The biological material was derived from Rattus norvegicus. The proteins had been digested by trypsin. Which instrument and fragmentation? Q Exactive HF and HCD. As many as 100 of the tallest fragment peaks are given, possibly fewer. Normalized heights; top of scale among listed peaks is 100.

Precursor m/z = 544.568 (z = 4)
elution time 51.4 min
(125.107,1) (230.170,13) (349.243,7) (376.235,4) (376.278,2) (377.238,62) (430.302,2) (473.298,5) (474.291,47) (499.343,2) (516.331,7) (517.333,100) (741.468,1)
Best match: [TMT6plex]-GVLLEIEDLQANQFK[TMT6plex] [toss-up]
Explained peaks: 230.170 (cleaved tag), 376.278 (y1), 499.343 (b3), 741.468 (b5)